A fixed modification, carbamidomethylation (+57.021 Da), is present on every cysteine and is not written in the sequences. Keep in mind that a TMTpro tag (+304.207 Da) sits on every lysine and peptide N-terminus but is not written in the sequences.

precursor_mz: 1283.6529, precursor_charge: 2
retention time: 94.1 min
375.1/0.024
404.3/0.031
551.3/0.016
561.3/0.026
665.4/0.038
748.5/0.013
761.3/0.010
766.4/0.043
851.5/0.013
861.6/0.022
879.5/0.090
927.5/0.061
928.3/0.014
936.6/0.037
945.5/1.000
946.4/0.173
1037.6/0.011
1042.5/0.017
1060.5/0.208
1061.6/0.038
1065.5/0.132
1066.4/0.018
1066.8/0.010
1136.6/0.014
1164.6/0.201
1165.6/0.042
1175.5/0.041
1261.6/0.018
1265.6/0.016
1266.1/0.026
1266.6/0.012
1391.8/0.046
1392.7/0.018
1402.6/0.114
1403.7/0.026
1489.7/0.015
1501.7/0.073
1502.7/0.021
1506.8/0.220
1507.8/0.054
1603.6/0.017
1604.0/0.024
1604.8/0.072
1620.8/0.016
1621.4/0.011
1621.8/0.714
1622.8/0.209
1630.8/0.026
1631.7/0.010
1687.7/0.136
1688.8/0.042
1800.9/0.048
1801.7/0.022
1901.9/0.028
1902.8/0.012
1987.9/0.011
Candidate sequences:
* VFNTLGEVLNDDPSTVADAER (confident)
Modified residues: only the fixed ones | Error: +1.1 ppm | Explained intensity: 95% | Backbone bonds with an ion: 13 of 20 | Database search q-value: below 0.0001 | Protein: ATP synthase subunit beta (atpD, A0A291QFM2) | Location: 103-123 | Organism: Streptomyces formicae | Precursor neutral mass: 2565.291 Da | Stretches of unproven order: L9-N10, P13-V16, A17-D18, A19-R21
Ions assigned:
| m/z | ion |
|---|---|
| 375.1 | y3 |
| 404.3 | b1 |
| 551.3 | b2 |
| 561.3 | y5 |
| 665.4 | b3 |
| 748.5 | b4-H2O |
| 766.4 | b4 |
| 861.6 | b5-H2O |
| 879.5 | b5 |
| 927.5 | y9-H2O |
| 936.6 | b6 |
| 945.5 | y9 |
| 946.4 | y9 isotope |
| 1042.5 | y10-H2O |
| 1060.5 | y10 |
| 1061.6 | y10 isotope |
| 1065.5 | b7 |
| 1066.4 | b7 isotope |
| 1164.6 | b8 |
| 1165.6 | b8 isotope |
| 1175.5 | y11 |
| 1391.8 | b10 |
| 1392.7 | b10 isotope |
| 1402.6 | y13 |
| 1403.7 | y13 isotope |
| 1489.7 | b11-NH3 |
| 1501.7 | y14 |
| 1502.7 | y14 isotope |
| 1506.8 | b11 |
| 1507.8 | b11 isotope |
| 1604.8 | b12-NH3 |
| 1621.8 | b12 |
| 1622.8 | b12 isotope |
| 1630.8 | y15 |
| 1631.7 | y15 isotope |
| 1687.7 | y16 |
| 1688.8 | y16 isotope |
| 1800.9 | y17 |
| 1801.7 | y17 isotope |
| 1901.9 | y18 |
| 1902.8 | y18 isotope |

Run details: Organism: Streptomyces formicae. The proteins had been digested by trypsin. Instrument and fragmentation method: Orbitrap Eclipse, CID. Expect fragment mass errors of up to 0.5 m/z.